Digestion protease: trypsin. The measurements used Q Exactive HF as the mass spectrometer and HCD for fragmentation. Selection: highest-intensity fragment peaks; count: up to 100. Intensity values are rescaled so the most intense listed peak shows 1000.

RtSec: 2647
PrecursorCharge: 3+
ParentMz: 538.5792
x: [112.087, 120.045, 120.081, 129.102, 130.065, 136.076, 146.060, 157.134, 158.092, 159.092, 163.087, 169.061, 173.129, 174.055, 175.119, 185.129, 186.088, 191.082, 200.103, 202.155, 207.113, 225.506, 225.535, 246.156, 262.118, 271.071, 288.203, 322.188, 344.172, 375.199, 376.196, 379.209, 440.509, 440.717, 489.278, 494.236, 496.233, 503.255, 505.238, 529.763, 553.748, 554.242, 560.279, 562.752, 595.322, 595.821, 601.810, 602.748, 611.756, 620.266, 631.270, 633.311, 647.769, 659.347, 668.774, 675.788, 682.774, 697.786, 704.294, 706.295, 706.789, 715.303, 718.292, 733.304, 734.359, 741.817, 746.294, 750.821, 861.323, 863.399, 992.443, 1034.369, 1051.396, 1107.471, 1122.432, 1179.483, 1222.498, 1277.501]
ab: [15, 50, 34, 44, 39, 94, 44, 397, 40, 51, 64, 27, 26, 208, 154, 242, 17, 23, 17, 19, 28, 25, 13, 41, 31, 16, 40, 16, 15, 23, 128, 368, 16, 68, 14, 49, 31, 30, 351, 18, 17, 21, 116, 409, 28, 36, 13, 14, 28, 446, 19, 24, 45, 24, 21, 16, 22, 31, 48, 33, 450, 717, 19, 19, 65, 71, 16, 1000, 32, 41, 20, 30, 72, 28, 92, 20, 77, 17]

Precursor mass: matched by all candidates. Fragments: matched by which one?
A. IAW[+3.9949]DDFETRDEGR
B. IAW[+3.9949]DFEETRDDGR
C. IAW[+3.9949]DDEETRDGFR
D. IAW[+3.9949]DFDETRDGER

Selected: C, IAW[+3.9949]DDEETRDGFR. The b and y ion matches total 8 for A, 7 for B, 13 for C and 7 for D.

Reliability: 90%
Annotation:
112.09 → imm(R-17)
120.08 → imm(F)
157.13 → a2
158.09 → y1-17
159.09 → imm(W)
175.12 → y1
185.13 → b2
262.12 → int. AW[+3.9949]
322.19 → y2
375.20 → b3
376.20 → y6^2
379.21 → y3
440.72 → y7^2
494.24 → y4
496.23 → y8-18^2
505.24 → y8^2
553.75 → y9-18^2
554.24 → y9-17^2
562.75 → y9^2
611.76 → y10-17^2
620.27 → y10^2
633.31 → y5-17
706.30 → y11-18^2
706.79 → y11-17^2
715.30 → y11^2
734.36 → y6-17
741.82 → y12-18^2
750.82 → y12^2
863.40 → y7-17
992.44 → y8-17
1107.47 → y9-17
1222.50 → y10-17